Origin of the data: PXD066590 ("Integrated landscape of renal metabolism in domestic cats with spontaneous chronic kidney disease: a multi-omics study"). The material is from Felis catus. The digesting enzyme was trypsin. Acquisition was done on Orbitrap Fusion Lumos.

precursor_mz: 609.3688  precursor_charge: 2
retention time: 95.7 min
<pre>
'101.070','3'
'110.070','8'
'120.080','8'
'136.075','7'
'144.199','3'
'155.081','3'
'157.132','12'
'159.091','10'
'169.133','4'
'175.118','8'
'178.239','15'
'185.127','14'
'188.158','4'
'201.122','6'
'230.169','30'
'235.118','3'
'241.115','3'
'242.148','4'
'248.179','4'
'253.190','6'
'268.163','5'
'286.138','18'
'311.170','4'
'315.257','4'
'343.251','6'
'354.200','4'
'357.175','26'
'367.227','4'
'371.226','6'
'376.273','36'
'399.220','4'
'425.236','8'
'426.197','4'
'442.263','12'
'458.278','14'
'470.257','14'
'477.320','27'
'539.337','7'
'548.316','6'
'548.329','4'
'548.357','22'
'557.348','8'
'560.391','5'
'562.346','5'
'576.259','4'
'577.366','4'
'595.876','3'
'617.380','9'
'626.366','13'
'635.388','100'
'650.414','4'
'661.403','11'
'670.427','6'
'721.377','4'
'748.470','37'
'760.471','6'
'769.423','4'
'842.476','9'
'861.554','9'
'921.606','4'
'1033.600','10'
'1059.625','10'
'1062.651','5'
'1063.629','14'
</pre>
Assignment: ALGDLISATK[TMT6plex]
Confidence: 0.99
Mods: a TMT 6/10/11-plex tag on K10; Chemical formula: C51[13C]4H97N12[15N]O17; Monoisotopic mass: 1216.7230 Da; Mass error: +0.0 ppm; Matched intensity: 58%; Species: Felis catus; Neutral mass: 1216.723 Da
Marked peaks: 376.273 is y1+ | 477.320 is y2+ | 548.357 is y3+ | 635.388 is y4+ | 748.470 is y5+ | 861.554 is y6+ | 1033.600 is y8+ | 185.127 is b2+ | 242.148 is b3+ | 357.175 is b4+ | 470.257 is b5+ | 617.380 is y4-H2O+ | 157.132 is a2+ | 442.263 is a5+ | 201.122 is internal IS | 286.138 is internal LGD | 399.220 is internal LGDL | 230.169 is tag ion